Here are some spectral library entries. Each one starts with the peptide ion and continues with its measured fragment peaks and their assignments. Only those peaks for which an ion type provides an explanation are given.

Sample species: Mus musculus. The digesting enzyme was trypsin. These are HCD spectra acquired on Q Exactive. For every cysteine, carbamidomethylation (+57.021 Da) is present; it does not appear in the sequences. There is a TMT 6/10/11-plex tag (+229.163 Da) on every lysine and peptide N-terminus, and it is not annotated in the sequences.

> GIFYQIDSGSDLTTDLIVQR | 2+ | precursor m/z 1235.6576
<peaks>
1412.681 <4> "b11+"
1405.729 <10> "y13+ iso1"
1404.732 <9> "y13+"
1066.572 <17> "b7+"
1058.621 <16> "y9+"
951.551 <12> "b6+"
838.467 <27> "b5+"
810.468 <7> "a5+"
710.406 <28> "b4+"
682.411 <13> "a4+"
628.414 <59> "y5+"
547.344 <47> "b3+"
519.350 <13> "a3+"
402.247 <10> "y3+"
400.276 <61> "b2+"
373.173 <15> "IDSG internal"
372.281 <45> "a2+"
303.177 <8> "y2+"
287.192 <65> "b1+"
286.151 <6> "y2-NH3+"
260.088 <8> "DSG internal"
259.197 <13> "a1+"
242.150 <8> "QI internal"
242.077 <21> "DSG-H2O internal"
230.170 <100> "whole tag"
228.134 <3> "VQ internal"
217.082 <4> "TD internal"
215.139 <3> "LT internal"
175.119 <36> "y1+"
158.093 <4> "y1-NH3+"
136.076 <15> "Imm-Y"
120.081 <22> "Imm-F"
</peaks>
Estimated probability: 99%

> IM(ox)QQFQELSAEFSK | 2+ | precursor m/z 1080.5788
<peaks>
1486.784 <2> "b11-CH4SO+"
1199.658 <2> "b8-CH4SO+"
1139.606 <2> "y8+"
1086.578 <7> "b7-CH4SO+"
1048.581 <10> "parent-CH4SO++"
1010.574 <5> "y7+"
957.537 <7> "b6-CH4SO+"
897.492 <11> "y6+"
829.476 <6> "b5-CH4SO+"
810.455 <7> "y5+"
746.404 <2> "b4+"
739.420 <6> "y4+"
682.408 <11> "b4-CH4SO+"
618.345 <1> "b3+"
610.378 <14> "y3+"
554.350 <8> "b3-CH4SO+"
490.289 <2> "b2+"
463.309 <21> "y2+"
426.292 <10> "b2-CH4SO+"
376.276 <20> "y1+"
343.255 <24> "b1+"
315.260 <30> "a1+"
230.171 <100> "whole tag"
120.081 <6> "Imm-F"
</peaks>
Estimated probability: 99%